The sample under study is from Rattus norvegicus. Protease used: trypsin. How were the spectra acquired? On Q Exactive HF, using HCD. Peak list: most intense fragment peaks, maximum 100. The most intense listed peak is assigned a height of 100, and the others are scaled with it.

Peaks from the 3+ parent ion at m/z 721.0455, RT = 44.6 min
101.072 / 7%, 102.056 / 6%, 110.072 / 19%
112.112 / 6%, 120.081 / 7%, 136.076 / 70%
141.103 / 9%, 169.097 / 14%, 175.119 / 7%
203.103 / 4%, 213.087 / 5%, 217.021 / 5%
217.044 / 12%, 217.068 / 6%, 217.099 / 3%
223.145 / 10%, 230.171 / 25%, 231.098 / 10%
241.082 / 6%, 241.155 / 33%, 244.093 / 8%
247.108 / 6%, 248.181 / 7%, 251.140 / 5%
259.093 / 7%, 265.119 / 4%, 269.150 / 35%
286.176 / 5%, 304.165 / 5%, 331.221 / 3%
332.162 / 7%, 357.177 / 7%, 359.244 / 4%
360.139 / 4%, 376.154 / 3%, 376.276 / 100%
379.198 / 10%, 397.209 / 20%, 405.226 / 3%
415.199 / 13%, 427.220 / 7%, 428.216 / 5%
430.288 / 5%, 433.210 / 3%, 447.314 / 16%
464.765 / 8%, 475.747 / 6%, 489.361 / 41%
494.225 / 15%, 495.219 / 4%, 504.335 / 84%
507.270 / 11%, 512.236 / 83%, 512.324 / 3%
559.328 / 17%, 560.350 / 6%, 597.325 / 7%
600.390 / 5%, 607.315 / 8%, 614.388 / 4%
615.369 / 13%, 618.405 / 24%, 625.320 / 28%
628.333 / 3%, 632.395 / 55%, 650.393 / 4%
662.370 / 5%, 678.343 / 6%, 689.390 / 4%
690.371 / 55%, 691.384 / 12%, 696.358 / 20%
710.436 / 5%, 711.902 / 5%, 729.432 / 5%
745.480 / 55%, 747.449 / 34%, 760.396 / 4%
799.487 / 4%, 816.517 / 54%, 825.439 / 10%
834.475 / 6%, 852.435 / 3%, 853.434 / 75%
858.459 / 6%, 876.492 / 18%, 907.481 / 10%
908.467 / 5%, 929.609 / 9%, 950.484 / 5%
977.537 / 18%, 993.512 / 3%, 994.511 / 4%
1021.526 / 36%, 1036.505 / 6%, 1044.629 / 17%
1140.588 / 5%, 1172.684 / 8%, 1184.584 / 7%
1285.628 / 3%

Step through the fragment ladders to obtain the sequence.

From precursor m/z 721.0455 and charge 3+, the neutral mass comes to 2160.115 Da.

y ladder as read from the C-terminus, with water plus a proton (19.018) as the base:
y1 376.276: +357.258 = K(+229.16)
y2 489.361: +113.085 = L/I
y3 618.405: +129.044 = E
y4 747.449: +129.044 = E
y5 876.492: +129.043 = E
y6 977.537: +101.045 = T
y7 1140.588: +163.051 = Y
Delta (MH+ - last y): 1020.53 = residues not identified by this step

The b ions, taken from the N-terminus, build up from a proton (1.007):
b1 331.221: +330.214 = T with the terminal +229.16
b2 430.288: +99.067 = V
b3 559.328: +129.040 = E
b4 690.371: +131.043 = M
b5 853.434: +163.063 = Y
b6 950.484: +97.050 = P
b7 1021.526: +71.042 = A
b8 1184.584: +163.058 = Y
b9 1285.628: +101.044 = T

The peptide (+229.16)-TVEMYPAYTEEELK(+229.16) is the match, with a theoretical mass of 2160.107 Da. Telling L from I takes more than these masses.

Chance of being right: 0.99
Ions assigned: 102.056 is E immonium; 136.076 is Y immonium; 230.171 is cleaved tag; 331.221 is b1; 332.162 is internal-YPA; 359.244 is y1-NH3; 360.139 is internal-TEE; 376.276 is y1; 430.288 is b2; 433.210 is internal-PAYT; 489.361 is y2; 559.328 is b3; 597.325 is y8-H2O++; 600.390 is y3-H2O; 618.405 is y3; 690.371 is b4; 729.432 is y4-H2O; 747.449 is y4; 825.439 is a5; 853.434 is b5; 876.492 is y5; 950.484 is b6; 977.537 is y6; 1021.526 is b7; 1140.588 is y7; 1184.584 is b8; 1285.628 is b9